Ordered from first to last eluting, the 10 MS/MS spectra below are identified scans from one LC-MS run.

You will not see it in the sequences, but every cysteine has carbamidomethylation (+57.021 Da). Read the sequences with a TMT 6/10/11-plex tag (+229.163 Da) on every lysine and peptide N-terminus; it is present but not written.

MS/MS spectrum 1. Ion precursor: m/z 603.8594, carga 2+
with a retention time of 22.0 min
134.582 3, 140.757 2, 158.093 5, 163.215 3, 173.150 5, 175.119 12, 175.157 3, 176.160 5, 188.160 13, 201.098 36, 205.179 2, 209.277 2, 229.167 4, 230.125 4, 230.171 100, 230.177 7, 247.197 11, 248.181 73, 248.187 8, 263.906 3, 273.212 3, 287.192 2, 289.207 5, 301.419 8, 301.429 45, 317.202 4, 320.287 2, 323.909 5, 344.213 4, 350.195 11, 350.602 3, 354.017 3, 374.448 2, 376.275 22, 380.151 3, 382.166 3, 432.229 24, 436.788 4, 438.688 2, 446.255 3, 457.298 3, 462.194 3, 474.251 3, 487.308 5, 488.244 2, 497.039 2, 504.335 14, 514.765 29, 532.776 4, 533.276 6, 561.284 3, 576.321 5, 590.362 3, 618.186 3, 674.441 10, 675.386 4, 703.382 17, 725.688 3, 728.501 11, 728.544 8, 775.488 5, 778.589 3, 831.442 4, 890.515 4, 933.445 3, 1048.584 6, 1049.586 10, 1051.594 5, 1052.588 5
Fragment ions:
* 230.171 = tag ion
* 432.229 = b2
* 376.275 = y1
* 703.382 = b5
* 504.335 = y2
* 674.441 = y4
* 533.276 = b3
* 775.488 = y5
* 289.207 = a1
* 487.308 = y2-NH3
* 890.515 = y6
* 831.442 = b6
* 317.202 = b1
* 675.386 = a5
First choice: SDTAVQK (98%)
Precursor error: +1.7 ppm | Share of listed intensity explained: 35% | Species: Mus musculus

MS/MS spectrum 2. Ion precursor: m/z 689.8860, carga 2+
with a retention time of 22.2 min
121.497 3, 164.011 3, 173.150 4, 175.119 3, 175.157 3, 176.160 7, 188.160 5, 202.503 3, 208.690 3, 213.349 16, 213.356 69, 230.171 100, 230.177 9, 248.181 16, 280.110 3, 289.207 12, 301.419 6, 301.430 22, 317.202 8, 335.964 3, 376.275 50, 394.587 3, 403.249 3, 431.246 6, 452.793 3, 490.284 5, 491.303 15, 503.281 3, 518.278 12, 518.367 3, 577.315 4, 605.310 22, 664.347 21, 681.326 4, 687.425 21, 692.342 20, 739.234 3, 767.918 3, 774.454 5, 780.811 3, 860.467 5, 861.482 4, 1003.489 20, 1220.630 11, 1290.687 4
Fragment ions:
* 230.171 = tag ion
* 376.275 = y1
* 605.310 = b4
* 664.347 = a5
* 687.425 = y4
* 692.342 = b5
* 1003.489 = b8
* 491.303 = y2
* 289.207 = a1
* 518.278 = b3
* 317.202 = b1
* 431.246 = b2
* 490.284 = a3
* 774.454 = y5
* 577.315 = a4
* 861.482 = y6
* 403.249 = a2
First choice: SNSSSPVDK (99%)
Precursor error: +5.0 ppm | Share of listed intensity explained: 59% | Species: Mus musculus

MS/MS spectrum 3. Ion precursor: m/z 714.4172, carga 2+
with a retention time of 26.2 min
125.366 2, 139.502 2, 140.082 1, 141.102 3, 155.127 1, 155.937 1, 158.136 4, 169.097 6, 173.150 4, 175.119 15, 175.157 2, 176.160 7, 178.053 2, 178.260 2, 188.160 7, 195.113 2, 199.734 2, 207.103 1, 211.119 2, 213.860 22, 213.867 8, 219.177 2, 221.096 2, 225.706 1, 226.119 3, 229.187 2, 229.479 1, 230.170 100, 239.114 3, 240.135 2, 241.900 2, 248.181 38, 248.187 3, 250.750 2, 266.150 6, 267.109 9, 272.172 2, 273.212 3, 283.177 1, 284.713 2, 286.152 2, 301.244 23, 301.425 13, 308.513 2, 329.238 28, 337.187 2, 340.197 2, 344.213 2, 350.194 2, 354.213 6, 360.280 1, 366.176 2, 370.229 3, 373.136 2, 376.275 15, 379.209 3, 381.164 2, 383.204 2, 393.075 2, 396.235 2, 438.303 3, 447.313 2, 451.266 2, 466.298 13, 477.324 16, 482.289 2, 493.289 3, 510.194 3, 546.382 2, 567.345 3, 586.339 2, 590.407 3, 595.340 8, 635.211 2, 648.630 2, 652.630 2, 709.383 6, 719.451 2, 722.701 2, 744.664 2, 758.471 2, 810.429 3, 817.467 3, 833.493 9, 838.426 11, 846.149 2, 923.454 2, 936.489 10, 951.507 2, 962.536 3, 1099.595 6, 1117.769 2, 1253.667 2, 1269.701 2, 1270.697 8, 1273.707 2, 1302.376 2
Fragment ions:
* 230.170 = tag ion
* 329.238 = b1
* 301.244 = a1
* 477.324 = y2
* 376.275 = y1
* 466.298 = b2
* 838.426 = b5
* 833.493 = y5
* 595.340 = b3
* 1099.595 = y7
* 709.383 = b4
* 590.407 = y3
* 810.429 = a5
* 962.536 = y6
* 510.194 = int HENE
* 567.345 = a3
* 438.303 = a2
* 951.507 = b6
* 719.451 = y4
* 373.136 = int ENE
First choice: VHENEITK (99%)
Precursor error: +0.9 ppm | Share of listed intensity explained: 48% | Species: Mus musculus

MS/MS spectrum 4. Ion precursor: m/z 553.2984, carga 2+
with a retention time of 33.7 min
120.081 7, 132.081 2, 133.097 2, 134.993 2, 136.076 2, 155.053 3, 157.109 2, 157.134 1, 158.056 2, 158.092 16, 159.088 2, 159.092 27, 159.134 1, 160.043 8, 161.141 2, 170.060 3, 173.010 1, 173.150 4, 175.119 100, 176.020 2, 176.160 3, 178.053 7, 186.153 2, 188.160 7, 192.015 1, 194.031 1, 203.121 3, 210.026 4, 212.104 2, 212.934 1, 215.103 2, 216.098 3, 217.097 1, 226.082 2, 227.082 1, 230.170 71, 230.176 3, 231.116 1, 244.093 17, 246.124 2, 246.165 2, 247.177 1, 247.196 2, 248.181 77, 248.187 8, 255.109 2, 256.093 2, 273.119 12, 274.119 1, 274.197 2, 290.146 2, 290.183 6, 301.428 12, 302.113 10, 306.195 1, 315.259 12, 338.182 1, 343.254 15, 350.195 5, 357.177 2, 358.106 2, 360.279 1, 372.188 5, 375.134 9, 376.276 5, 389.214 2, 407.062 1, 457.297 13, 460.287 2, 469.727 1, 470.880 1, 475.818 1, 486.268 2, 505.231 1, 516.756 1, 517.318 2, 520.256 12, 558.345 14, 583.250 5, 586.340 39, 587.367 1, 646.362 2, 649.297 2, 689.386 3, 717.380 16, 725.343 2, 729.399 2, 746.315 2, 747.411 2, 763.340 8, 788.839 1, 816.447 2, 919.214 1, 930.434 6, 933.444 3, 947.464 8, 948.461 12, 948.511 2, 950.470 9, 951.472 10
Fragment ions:
* 175.119 = y1
* 230.170 = tag ion
* 586.340 = b3
* 158.092 = y1-NH3
* 717.380 = b4
* 343.254 = b1
* 558.345 = a3
* 457.297 = b2
* 315.259 = a1
* 520.256 = y4
* 273.119 = y2-NH3
* 375.134 = int NEM
* 763.340 = y6
* 372.188 = y3-NH3
* 689.386 = a4
* 157.109 = y1-H2O
* 290.146 = y2
* 746.315 = y6-NH3
* 389.214 = y3
* 816.447 = b5
* 649.297 = y5
First choice: INEMVDR (99%)
Precursor error: +2.0 ppm | Share of listed intensity explained: 50% | Species: Mus musculus

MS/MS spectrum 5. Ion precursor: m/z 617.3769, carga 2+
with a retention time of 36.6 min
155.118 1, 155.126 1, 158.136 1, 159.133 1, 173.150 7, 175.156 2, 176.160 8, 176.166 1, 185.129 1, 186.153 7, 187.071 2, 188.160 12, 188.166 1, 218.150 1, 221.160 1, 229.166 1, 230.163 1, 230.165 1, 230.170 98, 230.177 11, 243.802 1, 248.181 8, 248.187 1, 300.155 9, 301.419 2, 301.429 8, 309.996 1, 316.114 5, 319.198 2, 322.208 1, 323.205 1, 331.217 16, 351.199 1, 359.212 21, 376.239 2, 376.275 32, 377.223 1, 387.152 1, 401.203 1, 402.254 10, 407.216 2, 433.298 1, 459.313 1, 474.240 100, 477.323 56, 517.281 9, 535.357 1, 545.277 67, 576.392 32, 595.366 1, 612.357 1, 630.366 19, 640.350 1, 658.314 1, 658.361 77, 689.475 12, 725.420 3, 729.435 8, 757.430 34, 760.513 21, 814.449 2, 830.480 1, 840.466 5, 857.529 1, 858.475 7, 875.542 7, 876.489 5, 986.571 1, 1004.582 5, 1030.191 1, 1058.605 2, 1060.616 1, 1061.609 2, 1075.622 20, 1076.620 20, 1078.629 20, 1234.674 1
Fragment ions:
* 474.240 = b2
* 230.170 = tag ion
* 658.361 = b4
* 545.277 = b3
* 477.323 = y2
* 757.430 = b5
* 576.392 = y3
* 376.275 = y1
* 760.513 = y5
* 359.212 = b1
* 630.366 = a4
* 331.217 = a1
* 689.475 = y4
* 300.155 = int DAL
* 517.281 = a3
* 729.435 = a5
* 875.542 = y6
* 858.475 = b6
* 840.466 = b6-H2O
* 187.071 = int DA
* 857.529 = y6-H2O
* 830.480 = a6
* 459.313 = y2-H2O
* 185.129 = int AL
* 640.350 = b4-H2O
First choice: EDALVTK (99%)
Precursor error: +0.8 ppm | Share of listed intensity explained: 76% | Species: Mus musculus

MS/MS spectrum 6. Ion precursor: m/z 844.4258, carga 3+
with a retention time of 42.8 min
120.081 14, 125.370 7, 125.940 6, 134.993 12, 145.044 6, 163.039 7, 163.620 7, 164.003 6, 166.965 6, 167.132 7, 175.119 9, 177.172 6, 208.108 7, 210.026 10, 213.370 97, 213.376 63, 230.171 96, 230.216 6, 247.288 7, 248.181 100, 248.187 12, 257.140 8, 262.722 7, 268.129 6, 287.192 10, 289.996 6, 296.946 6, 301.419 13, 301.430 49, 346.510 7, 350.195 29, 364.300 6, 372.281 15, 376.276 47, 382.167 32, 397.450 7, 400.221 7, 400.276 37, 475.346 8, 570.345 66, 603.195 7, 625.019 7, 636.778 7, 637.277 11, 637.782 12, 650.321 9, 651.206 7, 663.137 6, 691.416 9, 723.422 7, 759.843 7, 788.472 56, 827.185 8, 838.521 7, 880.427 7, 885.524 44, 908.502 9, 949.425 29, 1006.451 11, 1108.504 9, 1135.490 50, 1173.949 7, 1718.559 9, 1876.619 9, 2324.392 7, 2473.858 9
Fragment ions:
* 230.171 = tag ion
* 788.472 = y5
* 1135.490 = b9
* 376.276 = y1
* 885.524 = y6
* 949.425 = b7
* 120.081 = imm F
* 1006.451 = b8
* 691.416 = y4
* 475.346 = y2
* 759.843 = b12(2+)
* 636.778 = b10(2+)
First choice: MSNSQGDGEHFVQPPSEVK (99%)
Precursor error: +1.1 ppm | Share of listed intensity explained: 31% | Species: Mus musculus

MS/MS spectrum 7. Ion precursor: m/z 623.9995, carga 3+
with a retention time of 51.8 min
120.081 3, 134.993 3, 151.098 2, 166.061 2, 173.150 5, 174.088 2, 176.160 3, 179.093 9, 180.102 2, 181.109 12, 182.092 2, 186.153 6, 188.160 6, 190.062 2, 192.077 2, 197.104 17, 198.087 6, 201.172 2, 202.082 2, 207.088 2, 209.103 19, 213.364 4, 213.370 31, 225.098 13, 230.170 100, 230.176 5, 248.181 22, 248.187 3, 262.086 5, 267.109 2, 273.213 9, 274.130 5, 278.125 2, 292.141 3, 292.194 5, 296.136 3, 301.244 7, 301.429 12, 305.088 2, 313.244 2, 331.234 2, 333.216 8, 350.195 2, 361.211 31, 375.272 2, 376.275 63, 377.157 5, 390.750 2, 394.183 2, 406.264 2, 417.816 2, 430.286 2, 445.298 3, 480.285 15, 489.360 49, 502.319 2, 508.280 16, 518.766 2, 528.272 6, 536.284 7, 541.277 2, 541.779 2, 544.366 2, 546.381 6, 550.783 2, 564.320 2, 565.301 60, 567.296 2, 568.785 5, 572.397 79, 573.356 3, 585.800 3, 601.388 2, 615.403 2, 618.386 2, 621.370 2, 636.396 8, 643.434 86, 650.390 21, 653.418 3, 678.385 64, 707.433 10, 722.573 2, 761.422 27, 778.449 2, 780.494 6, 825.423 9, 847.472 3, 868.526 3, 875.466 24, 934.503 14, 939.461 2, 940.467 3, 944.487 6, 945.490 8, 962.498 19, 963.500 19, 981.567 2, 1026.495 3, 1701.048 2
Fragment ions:
* 230.170 = tag ion
* 643.434 = y4-CH4SO
* 572.397 = y3-CH4SO
* 678.385 = b4
* 376.275 = y1
* 565.301 = b3
* 489.360 = y2
* 361.211 = b1
* 761.422 = b5-CH4SO
* 875.466 = b6-CH4SO
* 650.390 = a4
* 963.500 = b7-CH4SO isotope
* 962.498 = b7-CH4SO
* 508.280 = b2
* 480.285 = a2
* 707.433 = y4
* 825.423 = b5
* 636.396 = y3
* 333.216 = a1
* 780.494 = y5-CH4SO
* 1026.495 = b7
* 120.081 = imm F
* 296.136 = int SHA
* 939.461 = b6
* 981.567 = y7-CH4SO
* 278.125 = int SHA-H2O
* 618.386 = y3-H2O
First choice: MFGLM(+15.99)NSHAM(+15.99)LK (99%)
Precursor error: +2.7 ppm | Share of listed intensity explained: 67% | Species: Mus musculus

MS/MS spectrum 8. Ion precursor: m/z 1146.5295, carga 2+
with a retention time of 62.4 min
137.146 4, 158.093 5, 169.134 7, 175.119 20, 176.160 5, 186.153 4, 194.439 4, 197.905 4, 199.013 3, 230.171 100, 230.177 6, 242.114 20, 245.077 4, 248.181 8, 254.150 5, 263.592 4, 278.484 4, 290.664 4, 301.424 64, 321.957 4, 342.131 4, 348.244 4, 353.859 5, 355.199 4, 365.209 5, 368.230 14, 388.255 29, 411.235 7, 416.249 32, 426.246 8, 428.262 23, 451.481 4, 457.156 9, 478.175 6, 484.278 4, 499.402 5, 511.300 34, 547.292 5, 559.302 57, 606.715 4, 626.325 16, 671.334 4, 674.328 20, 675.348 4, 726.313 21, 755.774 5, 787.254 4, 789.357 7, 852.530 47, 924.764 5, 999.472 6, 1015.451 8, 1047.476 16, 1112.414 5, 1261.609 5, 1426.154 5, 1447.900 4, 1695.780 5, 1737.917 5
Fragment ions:
* 230.171 = tag ion
* 559.302 = y5
* 416.249 = b1
* 388.255 = a1
* 428.262 = y4
* 674.328 = y6
* 175.119 = y1
* 1047.476 = b7
* 789.357 = y7
* 411.235 = y4-NH3
* 1261.609 = b9
* 547.292 = b2
* 254.150 = int PVG
* 158.093 = y1-NH3
* 675.348 = b3
First choice: WMQGAEDLTP(+15.99)EDDMPVGR (95%)
Precursor error: +1.9 ppm | Share of listed intensity explained: 46% | Species: Mus musculus

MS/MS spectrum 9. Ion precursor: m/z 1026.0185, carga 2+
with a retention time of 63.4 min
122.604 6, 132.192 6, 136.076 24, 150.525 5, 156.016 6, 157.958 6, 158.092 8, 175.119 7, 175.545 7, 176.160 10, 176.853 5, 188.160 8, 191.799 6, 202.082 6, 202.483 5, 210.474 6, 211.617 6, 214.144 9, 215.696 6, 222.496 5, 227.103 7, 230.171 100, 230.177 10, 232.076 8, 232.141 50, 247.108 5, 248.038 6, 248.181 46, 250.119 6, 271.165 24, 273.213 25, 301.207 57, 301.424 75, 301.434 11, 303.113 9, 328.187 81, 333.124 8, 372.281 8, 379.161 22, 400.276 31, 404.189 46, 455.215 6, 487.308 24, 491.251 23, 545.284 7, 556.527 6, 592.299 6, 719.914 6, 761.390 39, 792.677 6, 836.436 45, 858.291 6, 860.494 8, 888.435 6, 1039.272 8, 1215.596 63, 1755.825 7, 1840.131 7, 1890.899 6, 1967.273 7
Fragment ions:
* 230.171 = tag ion
* 1215.596 = y11
* 301.207 = b1
* 232.141 = y2
* 836.436 = b6
* 761.390 = y7
* 400.276 = b2
* 273.213 = a1
* 487.308 = b3
* 372.281 = a2
* 158.092 = y1-NH3
* 175.119 = y1
* 455.215 = int DPEI
First choice: AVSSFDPEIDLSNQSGR (90%)
Precursor error: +2.7 ppm | Share of listed intensity explained: 43% | Species: Mus musculus

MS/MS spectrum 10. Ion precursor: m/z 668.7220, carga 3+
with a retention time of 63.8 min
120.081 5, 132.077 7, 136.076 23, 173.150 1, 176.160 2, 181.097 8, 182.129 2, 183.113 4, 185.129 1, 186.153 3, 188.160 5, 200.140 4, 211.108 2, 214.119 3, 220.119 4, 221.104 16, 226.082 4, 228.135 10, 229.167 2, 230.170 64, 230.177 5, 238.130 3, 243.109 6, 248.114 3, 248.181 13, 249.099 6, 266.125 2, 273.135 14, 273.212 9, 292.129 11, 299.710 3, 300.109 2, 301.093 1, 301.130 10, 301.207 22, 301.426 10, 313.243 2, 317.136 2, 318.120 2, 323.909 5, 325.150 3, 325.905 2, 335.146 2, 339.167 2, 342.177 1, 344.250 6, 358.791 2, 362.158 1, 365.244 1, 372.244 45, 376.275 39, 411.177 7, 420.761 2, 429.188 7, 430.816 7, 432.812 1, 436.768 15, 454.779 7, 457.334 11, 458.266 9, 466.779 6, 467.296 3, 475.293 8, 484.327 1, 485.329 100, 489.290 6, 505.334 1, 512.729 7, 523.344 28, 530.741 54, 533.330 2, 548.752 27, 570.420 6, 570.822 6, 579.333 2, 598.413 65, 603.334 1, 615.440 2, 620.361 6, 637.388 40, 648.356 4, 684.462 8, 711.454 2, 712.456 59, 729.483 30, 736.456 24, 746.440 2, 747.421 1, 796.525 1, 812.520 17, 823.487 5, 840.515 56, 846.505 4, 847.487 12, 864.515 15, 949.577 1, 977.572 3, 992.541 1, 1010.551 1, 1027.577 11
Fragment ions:
* 485.329 = b3
* 598.413 = b4
* 230.170 = tag ion
* 712.456 = b5
* 840.515 = b6
* 372.244 = b2
* 637.388 = y3
* 376.275 = y1
* 523.344 = y2
* 736.456 = y4
* 136.076 = imm Y
* 301.207 = b1
* 812.520 = a6
* 864.515 = y5
* 273.135 = int HY-CO
* 847.487 = y5-NH3
* 292.129 = int YQ
* 457.334 = a3
* 1027.577 = y6
* 228.135 = int LN
* 301.130 = int HY
* 273.212 = a1
* 684.462 = a5
* 429.188 = int QHY
* 243.109 = int NQ
* 570.420 = a4
* 620.361 = y3-NH3
* 344.250 = a2
* 489.290 = b7(2+)
* 570.822 = b8(2+)
* 823.487 = b6-NH3
* 120.081 = imm F
* 200.140 = int LN-CO
* 214.119 = int VN
* 977.572 = b7
* 238.130 = int QH-CO
* 266.125 = int QH
* 185.129 = int AL
* 342.177 = int QVN
* 949.577 = a7
* 505.334 = y2-H2O
* 1010.551 = y6-NH3
First choice: AALLNQHYQVNFK (99%)
Precursor error: +4.2 ppm | Share of listed intensity explained: 70% | Species: Mus musculus

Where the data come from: Organism: Mus musculus. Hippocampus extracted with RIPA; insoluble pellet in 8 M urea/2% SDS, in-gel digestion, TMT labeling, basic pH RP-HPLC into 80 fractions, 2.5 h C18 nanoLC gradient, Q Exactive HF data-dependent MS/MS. The sample: run type: fraction series; material: hippocampus; time: 12 months of age; extract: RIPA-insoluble fraction (8 M urea, 2% SDS); tmt mix: wild type and N40K transgenic; fraction: 34. The protease used was trypsin. Instrument used: Q Exactive HF. Fragmentation used: HCD.